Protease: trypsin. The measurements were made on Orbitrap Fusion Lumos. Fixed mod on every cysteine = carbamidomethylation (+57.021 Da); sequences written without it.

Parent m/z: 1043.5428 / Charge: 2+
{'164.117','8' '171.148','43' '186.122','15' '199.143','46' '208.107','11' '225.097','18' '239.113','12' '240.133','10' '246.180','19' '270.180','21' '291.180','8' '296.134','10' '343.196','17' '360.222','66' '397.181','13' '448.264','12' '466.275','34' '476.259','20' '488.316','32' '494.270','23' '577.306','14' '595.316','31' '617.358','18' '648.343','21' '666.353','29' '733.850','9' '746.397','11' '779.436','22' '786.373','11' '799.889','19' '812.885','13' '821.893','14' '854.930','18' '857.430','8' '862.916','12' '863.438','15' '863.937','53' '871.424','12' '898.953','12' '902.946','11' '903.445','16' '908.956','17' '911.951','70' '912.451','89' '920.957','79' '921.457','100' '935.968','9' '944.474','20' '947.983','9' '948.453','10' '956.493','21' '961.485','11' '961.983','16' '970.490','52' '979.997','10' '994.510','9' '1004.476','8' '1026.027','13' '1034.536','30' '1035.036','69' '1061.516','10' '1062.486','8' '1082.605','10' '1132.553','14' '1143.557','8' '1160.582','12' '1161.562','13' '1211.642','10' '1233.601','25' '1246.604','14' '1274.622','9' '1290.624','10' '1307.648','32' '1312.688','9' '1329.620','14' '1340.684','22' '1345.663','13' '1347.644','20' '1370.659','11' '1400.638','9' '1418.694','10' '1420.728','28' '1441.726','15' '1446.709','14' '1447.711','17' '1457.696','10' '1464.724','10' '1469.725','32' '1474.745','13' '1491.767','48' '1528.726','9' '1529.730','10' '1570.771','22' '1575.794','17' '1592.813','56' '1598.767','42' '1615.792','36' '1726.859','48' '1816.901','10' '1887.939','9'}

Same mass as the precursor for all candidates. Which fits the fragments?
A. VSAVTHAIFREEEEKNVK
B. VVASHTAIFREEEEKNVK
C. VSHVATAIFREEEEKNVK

It's B: VVASHTAIFREEEEKNVK. Series b and y, matched ions: 23 for A, 31 for B and 25 for C.

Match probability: 0.99
Assigned peaks:
a2: 171.15
b2: 199.14
internal-SH: 225.10
internal-HT: 239.11
y2: 246.18
b3: 270.18
internal-ASH: 296.13
y3-NH3: 343.20
y3: 360.22
internal-ASHT: 397.18
a5: 466.28
b5-H2O: 476.26
y4: 488.32
b5: 494.27
b6-H2O: 577.31
b6: 595.32
y5: 617.36
b7-H2O: 648.34
b7: 666.35
y6: 746.40
b8: 779.44
b14^2+: 799.89
b15-H2O^2+: 854.93
y7-H2O: 857.43
b15^2+: 863.94
y15^2+: 908.96
b16-H2O^2+: 911.95
b16-NH3^2+: 912.45
b16^2+: 920.96
b16^2+ isotope: 921.46
y16-NH3^2+: 935.97
y16^2+: 944.47
b17-H2O^2+: 961.49
b17-NH3^2+: 961.98
b17^2+: 970.49
y8: 1004.48
precursor-H2O^2+: 1034.54
precursor-NH3^2+: 1035.04
b10: 1082.61
y9-NH3: 1143.56
y9: 1160.58
b11: 1211.64
y10-NH3: 1290.62
y10: 1307.65
a12: 1312.69
b12: 1340.68
y11: 1420.73
a13: 1441.73
b13: 1469.73
y12-NH3: 1474.75
y12: 1491.77
a14: 1570.77
y13-NH3: 1575.79
y13: 1592.81
b14: 1598.77
b15: 1726.86
y15: 1816.90
y16: 1887.94